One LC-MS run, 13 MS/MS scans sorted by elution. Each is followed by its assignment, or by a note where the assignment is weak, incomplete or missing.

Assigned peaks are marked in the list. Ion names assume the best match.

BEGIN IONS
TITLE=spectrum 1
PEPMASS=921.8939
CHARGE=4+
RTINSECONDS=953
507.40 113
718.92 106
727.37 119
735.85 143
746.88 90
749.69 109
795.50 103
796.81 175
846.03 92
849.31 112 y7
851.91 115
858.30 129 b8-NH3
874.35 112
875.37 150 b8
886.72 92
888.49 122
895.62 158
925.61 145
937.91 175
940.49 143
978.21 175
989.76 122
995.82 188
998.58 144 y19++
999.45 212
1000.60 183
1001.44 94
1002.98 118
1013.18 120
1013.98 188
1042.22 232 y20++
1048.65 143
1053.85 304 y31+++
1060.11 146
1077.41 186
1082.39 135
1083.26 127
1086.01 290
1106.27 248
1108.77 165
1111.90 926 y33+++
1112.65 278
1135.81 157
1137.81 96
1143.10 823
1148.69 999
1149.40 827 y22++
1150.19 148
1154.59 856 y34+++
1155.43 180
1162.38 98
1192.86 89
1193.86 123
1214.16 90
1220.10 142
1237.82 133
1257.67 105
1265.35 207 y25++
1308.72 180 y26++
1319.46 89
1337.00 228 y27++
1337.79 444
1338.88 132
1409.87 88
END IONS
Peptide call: SHQSSYGQHGSGSSQSSGYGQHGSSSGQTFGFGQ[+0.9840]HR
Estimated confidence: 0.55
Also possible: SHQSSYGQHGSGSSQSSGYGQHGSSSGQTFGFGQHR picked at isotope +1, probability 0.15; SHQSSYGQHGSGSSQSSGYGQHGSSSGQ[+0.9840]TFGFGQHR, probability 0.10; SHQSSYGQHGSGSSQSSGYGQ[+0.9840]HGSSSGQTFGFGQHR, probability 0.05

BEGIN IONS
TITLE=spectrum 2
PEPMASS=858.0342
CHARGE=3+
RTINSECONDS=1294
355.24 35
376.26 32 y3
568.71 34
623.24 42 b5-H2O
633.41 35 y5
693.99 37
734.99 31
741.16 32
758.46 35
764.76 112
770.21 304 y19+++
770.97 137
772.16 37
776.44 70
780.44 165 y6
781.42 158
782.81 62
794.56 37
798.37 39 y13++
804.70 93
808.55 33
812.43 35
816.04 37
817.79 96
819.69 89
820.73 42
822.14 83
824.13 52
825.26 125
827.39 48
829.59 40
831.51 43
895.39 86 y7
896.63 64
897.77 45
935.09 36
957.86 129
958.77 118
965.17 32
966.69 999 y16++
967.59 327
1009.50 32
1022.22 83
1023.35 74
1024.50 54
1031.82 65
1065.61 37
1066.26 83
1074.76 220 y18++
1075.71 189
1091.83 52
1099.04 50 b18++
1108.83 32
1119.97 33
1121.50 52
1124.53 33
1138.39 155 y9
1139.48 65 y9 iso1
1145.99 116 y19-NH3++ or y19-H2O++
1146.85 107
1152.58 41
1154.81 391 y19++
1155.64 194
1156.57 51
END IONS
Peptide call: TYC[+57.0215]SEPE[-18.0106]KVDKDNEDFQESNR
Estimated confidence: 0.35
Also possible: TYC[+57.0215]SEPEKVDKD[-18.0106]NEDFQESNR, probability 0.25; TYC[+57.0215]SEPEKVD[-18.0106]KDNEDFQESNR, probability 0.25
The fragments leave the site open.

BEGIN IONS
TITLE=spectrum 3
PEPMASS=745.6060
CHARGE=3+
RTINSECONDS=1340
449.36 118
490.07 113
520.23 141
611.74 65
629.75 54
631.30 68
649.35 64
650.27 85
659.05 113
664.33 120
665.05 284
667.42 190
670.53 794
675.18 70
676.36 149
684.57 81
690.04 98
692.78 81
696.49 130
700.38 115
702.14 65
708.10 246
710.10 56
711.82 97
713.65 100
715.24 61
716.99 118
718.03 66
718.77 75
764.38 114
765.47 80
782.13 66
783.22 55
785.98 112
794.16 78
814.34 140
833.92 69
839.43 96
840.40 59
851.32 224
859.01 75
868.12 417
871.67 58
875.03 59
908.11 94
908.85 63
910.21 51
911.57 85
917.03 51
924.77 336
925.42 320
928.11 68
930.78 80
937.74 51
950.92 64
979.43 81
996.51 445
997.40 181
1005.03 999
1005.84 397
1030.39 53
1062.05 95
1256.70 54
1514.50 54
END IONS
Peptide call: none found

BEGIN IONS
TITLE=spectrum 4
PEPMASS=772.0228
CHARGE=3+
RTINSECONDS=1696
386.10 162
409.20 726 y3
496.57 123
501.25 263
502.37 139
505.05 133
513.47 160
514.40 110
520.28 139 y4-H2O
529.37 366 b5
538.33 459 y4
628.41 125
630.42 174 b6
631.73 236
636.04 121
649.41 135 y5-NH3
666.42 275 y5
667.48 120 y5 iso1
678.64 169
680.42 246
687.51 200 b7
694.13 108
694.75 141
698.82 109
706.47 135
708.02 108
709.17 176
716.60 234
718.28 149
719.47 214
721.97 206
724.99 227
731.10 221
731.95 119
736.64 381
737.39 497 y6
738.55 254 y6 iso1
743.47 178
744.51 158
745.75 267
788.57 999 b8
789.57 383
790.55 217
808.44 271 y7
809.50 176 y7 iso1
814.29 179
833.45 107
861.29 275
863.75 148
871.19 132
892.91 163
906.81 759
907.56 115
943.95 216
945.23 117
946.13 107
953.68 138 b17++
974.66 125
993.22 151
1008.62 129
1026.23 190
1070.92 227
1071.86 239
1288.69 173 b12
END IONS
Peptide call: RATTVTGTPC[+57.0215]QDW[+31.9898]AAQEPHR
Estimated confidence: 0.90
Also possible: none

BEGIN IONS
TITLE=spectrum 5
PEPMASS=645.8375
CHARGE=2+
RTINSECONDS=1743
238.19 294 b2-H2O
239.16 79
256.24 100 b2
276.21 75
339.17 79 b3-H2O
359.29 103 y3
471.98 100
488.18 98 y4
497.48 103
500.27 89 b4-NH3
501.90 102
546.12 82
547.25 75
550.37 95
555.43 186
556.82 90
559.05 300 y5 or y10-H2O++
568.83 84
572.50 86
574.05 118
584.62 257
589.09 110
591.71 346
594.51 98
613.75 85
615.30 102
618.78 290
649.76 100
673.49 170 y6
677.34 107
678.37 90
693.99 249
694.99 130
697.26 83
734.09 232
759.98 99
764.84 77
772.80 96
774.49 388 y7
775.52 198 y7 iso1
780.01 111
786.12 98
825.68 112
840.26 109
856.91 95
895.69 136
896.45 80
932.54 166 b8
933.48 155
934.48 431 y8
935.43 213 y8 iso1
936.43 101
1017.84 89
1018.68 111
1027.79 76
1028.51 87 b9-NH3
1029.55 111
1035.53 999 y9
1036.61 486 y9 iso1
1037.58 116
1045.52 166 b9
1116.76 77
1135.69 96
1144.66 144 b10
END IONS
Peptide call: [+27.9949]-KVTC[+57.0215]TNAELVK
Estimated confidence: 0.80
Also possible: none

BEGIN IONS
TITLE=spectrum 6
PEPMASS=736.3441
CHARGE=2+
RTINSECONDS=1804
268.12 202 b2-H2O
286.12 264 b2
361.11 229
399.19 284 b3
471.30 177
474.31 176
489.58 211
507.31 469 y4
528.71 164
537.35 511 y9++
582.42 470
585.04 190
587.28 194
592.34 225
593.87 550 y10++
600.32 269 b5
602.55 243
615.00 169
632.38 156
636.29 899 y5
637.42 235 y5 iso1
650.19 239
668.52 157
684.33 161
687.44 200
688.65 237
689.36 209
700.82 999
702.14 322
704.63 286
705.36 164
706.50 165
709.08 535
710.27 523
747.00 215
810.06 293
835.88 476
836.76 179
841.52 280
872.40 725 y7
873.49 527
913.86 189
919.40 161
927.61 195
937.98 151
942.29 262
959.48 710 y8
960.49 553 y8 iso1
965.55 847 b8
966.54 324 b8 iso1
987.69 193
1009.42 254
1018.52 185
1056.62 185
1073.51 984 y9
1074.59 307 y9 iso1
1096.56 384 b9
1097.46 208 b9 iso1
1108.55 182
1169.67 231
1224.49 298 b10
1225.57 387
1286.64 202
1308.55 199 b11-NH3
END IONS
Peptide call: [+27.9949]-QEINSHVEMQTK
Estimated confidence: 0.90
Also possible: none

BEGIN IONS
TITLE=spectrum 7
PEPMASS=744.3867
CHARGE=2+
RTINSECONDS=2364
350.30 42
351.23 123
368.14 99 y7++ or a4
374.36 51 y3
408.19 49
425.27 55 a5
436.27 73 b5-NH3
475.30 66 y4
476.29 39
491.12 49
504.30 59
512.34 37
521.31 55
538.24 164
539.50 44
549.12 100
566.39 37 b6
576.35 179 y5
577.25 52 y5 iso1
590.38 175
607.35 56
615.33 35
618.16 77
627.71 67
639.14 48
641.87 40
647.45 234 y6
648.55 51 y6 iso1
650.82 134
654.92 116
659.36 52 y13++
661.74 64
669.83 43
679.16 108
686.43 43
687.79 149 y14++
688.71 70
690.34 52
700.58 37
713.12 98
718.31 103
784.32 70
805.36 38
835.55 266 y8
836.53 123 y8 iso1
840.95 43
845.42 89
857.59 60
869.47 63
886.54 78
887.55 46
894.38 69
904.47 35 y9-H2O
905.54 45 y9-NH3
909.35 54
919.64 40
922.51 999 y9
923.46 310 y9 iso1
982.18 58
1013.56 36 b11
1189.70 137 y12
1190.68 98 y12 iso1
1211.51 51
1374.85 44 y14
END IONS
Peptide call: IGQD[-18.0106]GISTSATTNLK
Estimated confidence: 0.85
Also possible: none

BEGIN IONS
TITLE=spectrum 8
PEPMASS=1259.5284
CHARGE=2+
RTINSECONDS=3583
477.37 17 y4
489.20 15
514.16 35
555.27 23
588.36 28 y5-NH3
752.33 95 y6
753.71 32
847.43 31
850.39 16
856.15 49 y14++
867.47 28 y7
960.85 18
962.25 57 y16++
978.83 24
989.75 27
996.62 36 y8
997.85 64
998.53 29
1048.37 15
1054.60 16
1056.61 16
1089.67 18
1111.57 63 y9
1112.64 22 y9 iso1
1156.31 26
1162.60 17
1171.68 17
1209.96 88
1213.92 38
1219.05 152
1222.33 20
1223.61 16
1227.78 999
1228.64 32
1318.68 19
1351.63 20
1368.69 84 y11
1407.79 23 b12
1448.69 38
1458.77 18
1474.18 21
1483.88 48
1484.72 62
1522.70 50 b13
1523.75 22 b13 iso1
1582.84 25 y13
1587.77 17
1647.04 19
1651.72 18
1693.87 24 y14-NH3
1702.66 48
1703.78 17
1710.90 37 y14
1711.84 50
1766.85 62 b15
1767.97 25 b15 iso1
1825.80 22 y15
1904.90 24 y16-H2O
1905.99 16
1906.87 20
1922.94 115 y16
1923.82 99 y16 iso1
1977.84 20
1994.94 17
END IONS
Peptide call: [+27.9949]-M[+15.9949]FTTAPDQVDKEDEDFQESNK
Estimated confidence: 0.85
Also possible: none

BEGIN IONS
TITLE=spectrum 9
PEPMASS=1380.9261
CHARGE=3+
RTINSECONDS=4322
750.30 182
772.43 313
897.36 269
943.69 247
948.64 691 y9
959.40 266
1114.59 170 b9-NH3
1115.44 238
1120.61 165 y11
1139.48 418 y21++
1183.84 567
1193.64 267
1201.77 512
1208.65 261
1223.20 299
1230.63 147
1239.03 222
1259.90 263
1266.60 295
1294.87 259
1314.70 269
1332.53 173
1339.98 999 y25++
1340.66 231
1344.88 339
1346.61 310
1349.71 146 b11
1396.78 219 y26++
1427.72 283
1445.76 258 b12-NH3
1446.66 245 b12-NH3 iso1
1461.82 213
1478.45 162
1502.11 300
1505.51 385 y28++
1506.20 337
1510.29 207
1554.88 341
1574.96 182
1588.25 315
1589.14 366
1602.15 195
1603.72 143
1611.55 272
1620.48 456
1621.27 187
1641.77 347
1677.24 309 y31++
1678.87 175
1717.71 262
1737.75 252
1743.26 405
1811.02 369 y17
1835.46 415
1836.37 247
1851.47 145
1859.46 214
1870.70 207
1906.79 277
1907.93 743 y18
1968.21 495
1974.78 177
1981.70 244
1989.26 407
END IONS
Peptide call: QLYDHMIDDSMIC[+57.0215]AGNLQKPGQDTC[+57.0215]Q[+0.9840]GDSGGPLTC[+57.0215]EK
Estimated confidence: 0.35
Also possible: QLYDHMIDDSMIC[+57.0215]AGN[+0.9840]LQKPGQDTC[+57.0215]QGDSGGPLTC[+57.0215]EK, probability 0.25; QLYDHMIDDSMIC[+57.0215]AGNLQKPGQ[+0.9840]DTC[+57.0215]QGDSGGPLTC[+57.0215]EK, probability 0.15; QLYDHMIDDSMIC[+57.0215]AGNLQ[+0.9840]KPGQDTC[+57.0215]QGDSGGPLTC[+57.0215]EK, probability 0.10
The fragments leave the site open.

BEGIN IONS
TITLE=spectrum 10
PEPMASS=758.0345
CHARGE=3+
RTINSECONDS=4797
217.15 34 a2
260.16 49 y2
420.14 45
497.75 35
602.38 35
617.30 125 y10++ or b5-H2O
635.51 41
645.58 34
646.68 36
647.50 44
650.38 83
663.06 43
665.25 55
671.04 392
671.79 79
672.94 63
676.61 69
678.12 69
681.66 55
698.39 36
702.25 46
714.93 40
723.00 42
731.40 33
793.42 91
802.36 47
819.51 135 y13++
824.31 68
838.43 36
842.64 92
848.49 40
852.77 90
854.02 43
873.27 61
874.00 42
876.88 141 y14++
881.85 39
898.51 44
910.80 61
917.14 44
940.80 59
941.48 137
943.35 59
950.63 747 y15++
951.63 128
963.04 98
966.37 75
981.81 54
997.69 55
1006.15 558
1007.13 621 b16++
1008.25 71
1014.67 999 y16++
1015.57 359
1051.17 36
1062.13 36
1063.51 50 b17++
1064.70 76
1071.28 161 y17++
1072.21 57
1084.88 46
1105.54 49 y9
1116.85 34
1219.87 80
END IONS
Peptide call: MIQFDQYIKDSYDLHDLK
Estimated confidence: 0.99
Also possible: none

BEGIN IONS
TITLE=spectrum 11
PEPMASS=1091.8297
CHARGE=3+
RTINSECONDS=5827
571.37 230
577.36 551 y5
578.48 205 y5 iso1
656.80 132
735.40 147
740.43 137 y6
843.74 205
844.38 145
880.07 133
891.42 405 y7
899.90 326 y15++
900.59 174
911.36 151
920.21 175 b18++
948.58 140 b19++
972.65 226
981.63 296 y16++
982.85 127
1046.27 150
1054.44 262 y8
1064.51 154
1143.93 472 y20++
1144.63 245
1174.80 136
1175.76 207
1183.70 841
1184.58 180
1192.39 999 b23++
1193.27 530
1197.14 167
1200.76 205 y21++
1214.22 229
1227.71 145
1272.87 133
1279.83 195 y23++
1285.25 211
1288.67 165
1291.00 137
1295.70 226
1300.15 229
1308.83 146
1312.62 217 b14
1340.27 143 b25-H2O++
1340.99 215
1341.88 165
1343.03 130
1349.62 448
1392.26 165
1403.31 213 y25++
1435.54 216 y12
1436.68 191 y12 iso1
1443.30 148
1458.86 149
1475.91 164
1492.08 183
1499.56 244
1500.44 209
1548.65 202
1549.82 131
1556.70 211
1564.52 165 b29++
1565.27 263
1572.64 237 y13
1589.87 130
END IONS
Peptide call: SLGPNSC[+57.0215]SANGPGLYLIHGPNLYC[+47.9847]YSDVEK
Estimated confidence: 0.90
Also possible: none

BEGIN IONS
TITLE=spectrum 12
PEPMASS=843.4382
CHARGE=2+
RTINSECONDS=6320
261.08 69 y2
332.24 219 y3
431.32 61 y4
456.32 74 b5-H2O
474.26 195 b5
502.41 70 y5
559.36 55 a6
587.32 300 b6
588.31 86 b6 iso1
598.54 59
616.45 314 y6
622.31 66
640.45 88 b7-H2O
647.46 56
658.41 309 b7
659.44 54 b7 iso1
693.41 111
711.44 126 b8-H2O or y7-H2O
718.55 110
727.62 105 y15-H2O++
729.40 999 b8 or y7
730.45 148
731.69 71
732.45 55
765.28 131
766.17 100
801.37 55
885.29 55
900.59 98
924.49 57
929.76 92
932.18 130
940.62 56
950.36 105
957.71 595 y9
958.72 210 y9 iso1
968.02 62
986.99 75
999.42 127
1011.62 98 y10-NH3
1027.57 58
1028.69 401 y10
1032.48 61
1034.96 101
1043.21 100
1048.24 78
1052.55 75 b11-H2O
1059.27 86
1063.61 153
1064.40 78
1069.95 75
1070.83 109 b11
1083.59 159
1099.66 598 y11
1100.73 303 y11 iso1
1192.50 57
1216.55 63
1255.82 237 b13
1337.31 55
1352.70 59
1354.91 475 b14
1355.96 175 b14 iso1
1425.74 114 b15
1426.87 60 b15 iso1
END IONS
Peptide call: [+27.9949]-SVSDGIAALDLNAVANK
Estimated confidence: 0.90
Also possible: none

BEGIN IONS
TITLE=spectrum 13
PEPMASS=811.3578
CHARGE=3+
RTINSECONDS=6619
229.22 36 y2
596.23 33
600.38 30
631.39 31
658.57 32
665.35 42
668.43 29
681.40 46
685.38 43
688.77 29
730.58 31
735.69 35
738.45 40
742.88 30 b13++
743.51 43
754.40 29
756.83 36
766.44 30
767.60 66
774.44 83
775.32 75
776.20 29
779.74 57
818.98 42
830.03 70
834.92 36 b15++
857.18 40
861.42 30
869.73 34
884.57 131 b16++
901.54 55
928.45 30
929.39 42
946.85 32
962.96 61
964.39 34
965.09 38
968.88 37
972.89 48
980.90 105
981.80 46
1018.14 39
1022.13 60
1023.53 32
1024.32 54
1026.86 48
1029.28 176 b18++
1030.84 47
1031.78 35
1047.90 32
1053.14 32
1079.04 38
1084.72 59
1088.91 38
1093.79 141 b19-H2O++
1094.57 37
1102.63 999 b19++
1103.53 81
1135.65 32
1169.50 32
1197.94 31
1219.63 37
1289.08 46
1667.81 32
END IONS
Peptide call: N[+0.9840]GQWNDVPC[+57.0215]STSHLAVC[+57.0215]EFPI
Estimated confidence: 0.35
Also possible: NGQWN[+0.9840]DVPC[+57.0215]STSHLAVC[+57.0215]EFPI, probability 0.05
The fragments leave the site open.

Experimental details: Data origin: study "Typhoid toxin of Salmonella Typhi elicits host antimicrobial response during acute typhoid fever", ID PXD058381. The sample derives from Homo sapiens. Plasma immunodepleted of 14 abundant proteins (MARS-14), acetone precipitated, S-Trap trypsin digestion; nanoLC (125 min gradient, C18) on Orbitrap Elite, label-free quantification with MaxQuant. Recorded for this sample: material: blood plasma, immunodepleted of 14 abundant proteins. The proteins had been digested by trypsin. The instrument in this experiment was LTQ Orbitrap Elite; ions were fragmented by CID. Low-resolution MS/MS; allow 0.5 m/z on fragment masses.